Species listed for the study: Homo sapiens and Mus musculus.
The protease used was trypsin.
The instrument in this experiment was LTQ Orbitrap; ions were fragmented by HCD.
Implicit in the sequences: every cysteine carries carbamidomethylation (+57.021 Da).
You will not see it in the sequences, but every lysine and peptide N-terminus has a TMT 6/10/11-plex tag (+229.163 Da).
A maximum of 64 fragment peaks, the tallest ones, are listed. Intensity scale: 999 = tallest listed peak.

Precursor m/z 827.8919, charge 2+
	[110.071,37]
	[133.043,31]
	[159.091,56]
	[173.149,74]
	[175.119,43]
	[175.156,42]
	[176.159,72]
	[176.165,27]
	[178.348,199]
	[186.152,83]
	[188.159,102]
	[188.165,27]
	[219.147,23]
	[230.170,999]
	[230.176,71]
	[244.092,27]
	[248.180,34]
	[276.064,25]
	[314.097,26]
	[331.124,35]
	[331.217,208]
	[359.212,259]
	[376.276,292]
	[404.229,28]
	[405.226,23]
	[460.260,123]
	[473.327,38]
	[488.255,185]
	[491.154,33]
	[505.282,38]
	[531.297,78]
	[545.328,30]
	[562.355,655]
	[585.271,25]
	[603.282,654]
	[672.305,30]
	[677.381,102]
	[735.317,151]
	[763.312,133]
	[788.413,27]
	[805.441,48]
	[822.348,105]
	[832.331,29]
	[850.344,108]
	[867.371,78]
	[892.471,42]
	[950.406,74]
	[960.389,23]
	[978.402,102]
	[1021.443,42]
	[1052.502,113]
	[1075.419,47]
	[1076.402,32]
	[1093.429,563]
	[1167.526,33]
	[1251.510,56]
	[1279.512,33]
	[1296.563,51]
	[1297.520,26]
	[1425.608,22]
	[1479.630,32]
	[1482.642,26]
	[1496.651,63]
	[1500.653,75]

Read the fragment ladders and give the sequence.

The precursor at m/z 827.8919 with charge 2+ has a neutral mass of 1653.769 Da.

From the C-terminus, the y series, with water plus one proton (19.018) as its origin:
y1 376.276: +357.258 = K(+229.16)
y2 562.355: +186.079 = W
y3 677.381: +115.026 = D
y4 805.441: +128.060 = Q
y5 892.471: +87.030 = S
y6 1052.502: +160.031 = C(+57.02)
y7 1167.526: +115.024 = D
y8 1296.563: +129.037 = E
The last y ion falls 358.21 short of MH+, which corresponds to E with the terminal +229.16

b ladder (N-terminus first), start = proton (1.007):
b1 359.212: +358.205 = E with the terminal +229.16
b2 488.255: +129.043 = E
b3 603.282: +115.027 = D
b4 763.312: +160.030 = C(+57.02)
b5 850.344: +87.032 = S
b6 978.402: +128.058 = Q
b7 1093.429: +115.027 = D
b8 1279.512: +186.083 = W
Mass difference, last b ion to MH+ minus H2O: 357.25 = K(+229.16)

The matched peptide is EEDCSQDWK, calculated mass 1653.771 Da.

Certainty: firm
Identified fragments: [(133.043, "imm C(cam)"), (159.091, "imm W"), (230.170, "whole tag"), (244.092, "QD internal"), (276.064, "DC internal"), (331.124, "SQD internal"), (331.217, "a1"), (359.212, "b1"), (376.276, "y1"), (460.260, "a2"), (488.255, "b2"), (491.154, "DCSQ internal"), (545.328, "y2-17"), (562.355, "y2"), (585.271, "b3-18"), (603.282, "b3"), (677.381, "y3"), (735.317, "a4"), (763.312, "b4"), (788.413, "y4-17"), (805.441, "y4"), (822.348, "a5"), (832.331, "b5-18"), (850.344, "b5"), (892.471, "y5"), (950.406, "a6"), (960.389, "b6-18"), (978.402, "b6"), (1052.502, "y6"), (1075.419, "b7-18"), (1076.402, "b7-17"), (1093.429, "b7"), (1167.526, "y7"), (1251.510, "a8"), (1279.512, "b8"), (1296.563, "y8")]